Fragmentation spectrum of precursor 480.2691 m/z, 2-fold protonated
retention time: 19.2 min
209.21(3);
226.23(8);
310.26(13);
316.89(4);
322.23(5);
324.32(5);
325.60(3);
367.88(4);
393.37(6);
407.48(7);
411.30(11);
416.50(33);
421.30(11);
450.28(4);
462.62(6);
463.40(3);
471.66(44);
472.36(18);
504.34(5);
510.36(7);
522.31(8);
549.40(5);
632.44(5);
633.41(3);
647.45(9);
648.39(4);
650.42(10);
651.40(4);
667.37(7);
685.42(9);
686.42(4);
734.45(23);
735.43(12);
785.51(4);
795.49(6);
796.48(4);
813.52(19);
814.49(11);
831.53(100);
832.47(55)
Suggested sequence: KPSHVTYK - 99%
Mods: none | Elemental formula: C44H70N12O12 | Monoisotopic mass: 958.5236 Da | Error: +0.0 ppm | Intensity explained: 78% | Bond coverage: 7 of 7 | Measured neutral mass: 958.524 Da | Order not shown by the fragments: none
What each peak is:
b2-NH3: 209.21
b2: 226.23
y2: 310.26
y5++: 324.32
y6++: 367.88
y3-H2O: 393.37
y3: 411.30
y7++: 416.50
b4: 450.28
parent-H2O++: 471.66
y4: 510.36
b5: 549.40
b6-H2O: 632.44
y5: 647.45
y5 isotope: 648.39
b6: 650.42
b6 isotope: 651.40
y6: 734.45
y6 isotope: 735.43
a7: 785.51
b7-H2O: 795.49
b7: 813.52
y7: 831.53
y7 isotope: 832.47

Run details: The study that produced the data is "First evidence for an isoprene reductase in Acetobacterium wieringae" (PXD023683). Pooled cell aggregates bead-beaten, 30 kDa filter washed, FASP with DTT/iodoacetamide and trypsin; nanoLC C18 30 min gradient, Orbitrap Fusion Lumos positive ESI data-dependent acquisition, label-free. Experimental condition: organism: enrichment culture (Acetobacterium wieringae and Comamonas sp.); material: cells; medium: H2/bicarbonate minimal medium; treatment: no isoprene; time: 10 days. The digestion used trypsin. Instrument: Orbitrap Fusion Lumos, HCD. Fragment tolerance: 0.5 m/z.